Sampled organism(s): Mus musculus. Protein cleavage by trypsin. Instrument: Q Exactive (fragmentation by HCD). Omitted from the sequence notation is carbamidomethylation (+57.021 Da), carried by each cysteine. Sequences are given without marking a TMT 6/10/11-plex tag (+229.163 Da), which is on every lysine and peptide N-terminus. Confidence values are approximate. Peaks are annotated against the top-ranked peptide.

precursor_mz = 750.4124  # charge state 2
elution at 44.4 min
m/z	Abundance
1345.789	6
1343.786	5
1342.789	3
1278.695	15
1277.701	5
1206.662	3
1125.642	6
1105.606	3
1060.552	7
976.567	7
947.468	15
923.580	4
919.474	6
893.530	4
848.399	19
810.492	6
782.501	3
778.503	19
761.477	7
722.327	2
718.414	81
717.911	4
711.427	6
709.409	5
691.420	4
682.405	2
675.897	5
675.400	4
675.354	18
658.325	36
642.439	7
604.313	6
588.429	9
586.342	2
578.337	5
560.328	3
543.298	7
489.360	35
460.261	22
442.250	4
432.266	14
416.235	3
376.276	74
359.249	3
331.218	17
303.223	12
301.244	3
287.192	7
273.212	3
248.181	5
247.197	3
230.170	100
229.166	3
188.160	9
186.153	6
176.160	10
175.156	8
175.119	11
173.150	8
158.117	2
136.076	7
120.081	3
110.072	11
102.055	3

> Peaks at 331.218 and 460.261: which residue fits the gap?
Observed 129.043, residue mass 129.043, matched to glutamate (E).

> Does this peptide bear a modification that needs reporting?
Yes, list oxidation on M3 and oxidation to kynurenine on W5.

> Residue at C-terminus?
K, that is, lysine.

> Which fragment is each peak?
102.055 -> E immonium; 230.170 -> intact tag; 303.223 -> a1+; 331.218 -> b1+; 359.249 -> y1-NH3+; 376.276 -> y1+; 432.266 -> a2+; 442.250 -> b2-H2O+; 460.261 -> b2+; 489.360 -> y2+; 543.298 -> b3-CH4SO+; 588.429 -> y3+; 658.325 -> b4-CH4SO+; 718.414 -> p-CH4SO++; 722.327 -> b4+; 761.477 -> y4-NH3+; 778.503 -> y4+; 848.399 -> b5-CH4SO+; 893.530 -> y5+; 947.468 -> b6-CH4SO+; 976.567 -> y6-CH4SO+; 1060.552 -> b7-CH4SO+; 1105.606 -> y7-CH4SO+

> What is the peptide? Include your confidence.
TEM[Oxidation]DW[Trp->Kynurenin]VLK
ID confidence: good, 90%

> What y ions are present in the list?
y1, y2, y3, y4 and y5.

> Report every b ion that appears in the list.
b1, b2 and b4.